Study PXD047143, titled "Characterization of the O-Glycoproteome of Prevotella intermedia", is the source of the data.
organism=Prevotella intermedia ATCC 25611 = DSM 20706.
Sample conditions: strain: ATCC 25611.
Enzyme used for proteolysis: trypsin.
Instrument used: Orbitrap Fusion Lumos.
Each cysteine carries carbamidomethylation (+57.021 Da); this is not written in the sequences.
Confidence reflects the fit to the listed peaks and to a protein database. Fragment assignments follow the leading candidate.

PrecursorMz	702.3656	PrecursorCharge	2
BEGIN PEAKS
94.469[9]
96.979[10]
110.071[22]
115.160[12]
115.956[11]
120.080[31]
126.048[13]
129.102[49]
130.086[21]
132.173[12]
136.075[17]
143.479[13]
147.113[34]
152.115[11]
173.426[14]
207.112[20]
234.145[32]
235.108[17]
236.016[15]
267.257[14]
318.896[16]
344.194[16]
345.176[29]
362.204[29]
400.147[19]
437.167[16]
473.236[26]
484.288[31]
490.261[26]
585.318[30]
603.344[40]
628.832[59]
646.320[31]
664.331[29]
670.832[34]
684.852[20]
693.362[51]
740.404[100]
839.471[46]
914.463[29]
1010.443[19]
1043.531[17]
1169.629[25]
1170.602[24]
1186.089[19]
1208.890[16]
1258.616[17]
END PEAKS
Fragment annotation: {"y1": 147.113, "y2": 234.145, "y3": 362.204, "y4": 490.261, "y5": 603.344, "y6": 740.404, "y7": 839.471, "y8^2": 484.288, "y10": 1169.629, "y10^2": 585.318, "y11^2": 628.832, "b2": 235.108, "b4": 437.167, "b6": 664.331, "b8": 914.463, "b10": 1170.602, "y1-18": 129.102, "y1-17": 130.086, "y3-18": 344.194, "y3-17": 345.176, "y4-17": 473.236, "b6-18": 646.320, "a2": 207.112, "prec-18^2": 693.362, "H immonium": 110.071, "F immonium": 120.080}
Peptide call: FSSDKVHLQQSK
Probability correct: 99%
Formula: C61H98N18O20; Monoisotopic mass: 1402.7205 Da; Precursor mass error: -2.7 ppm; Explained intensity: 73%; Bond coverage: 10 of 11; Observed mass: 1402.717 Da; Stretches of unproven order: S3-D4